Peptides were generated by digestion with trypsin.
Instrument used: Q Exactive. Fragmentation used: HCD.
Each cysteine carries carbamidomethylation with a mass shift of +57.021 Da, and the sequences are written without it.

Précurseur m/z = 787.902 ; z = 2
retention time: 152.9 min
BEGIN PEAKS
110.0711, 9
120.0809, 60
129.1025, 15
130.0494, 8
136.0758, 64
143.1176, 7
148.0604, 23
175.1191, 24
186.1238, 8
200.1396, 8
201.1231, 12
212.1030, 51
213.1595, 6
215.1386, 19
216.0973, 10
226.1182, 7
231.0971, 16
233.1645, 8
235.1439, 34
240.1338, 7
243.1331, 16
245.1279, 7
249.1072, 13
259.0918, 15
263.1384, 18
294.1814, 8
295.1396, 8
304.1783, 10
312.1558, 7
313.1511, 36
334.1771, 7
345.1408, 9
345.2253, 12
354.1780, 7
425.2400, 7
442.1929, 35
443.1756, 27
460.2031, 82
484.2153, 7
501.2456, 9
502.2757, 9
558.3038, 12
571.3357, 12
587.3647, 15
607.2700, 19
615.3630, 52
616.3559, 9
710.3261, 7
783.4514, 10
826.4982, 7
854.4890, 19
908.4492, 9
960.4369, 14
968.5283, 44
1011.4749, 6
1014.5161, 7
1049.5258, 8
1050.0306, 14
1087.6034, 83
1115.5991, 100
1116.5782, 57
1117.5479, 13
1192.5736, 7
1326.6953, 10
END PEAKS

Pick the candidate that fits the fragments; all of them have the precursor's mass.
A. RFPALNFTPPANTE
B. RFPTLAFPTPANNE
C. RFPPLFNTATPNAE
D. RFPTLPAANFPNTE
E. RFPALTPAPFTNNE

Candidate D. b and y ions matched in the spectrum: 4 for A, 5 for B, 2 for C, 14 for D and 4 for E.

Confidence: very strong
Identified fragments:
* 120.0809 = immonium F
* 130.0494 = y1-H2O
* 148.0604 = y1
* 212.1030 = PN internal
* 215.1386 = TL internal
* 216.0973 = NT internal
* 231.0971 = y2-H2O
* 240.1338 = PAA internal
* 245.1279 = FP internal
* 249.1072 = y2
* 295.1396 = PNT-H2O internal
* 304.1783 = b2
* 313.1511 = PNT internal
* 345.1408 = y3-H2O
* 354.1780 = PAAN internal
* 442.1929 = y4-H2O
* 443.1756 = y4-NH3
* 460.2031 = y4
* 501.2456 = PAANF internal
* 502.2757 = b4
* 558.3038 = b10^2
* 587.3647 = a5
* 607.2700 = y5
* 615.3630 = b5
* 783.4514 = b7
* 826.4982 = a8
* 854.4890 = b8
* 960.4369 = y9
* 968.5283 = b9
* 1087.6034 = a10
* 1115.5991 = b10
* 1326.6953 = b12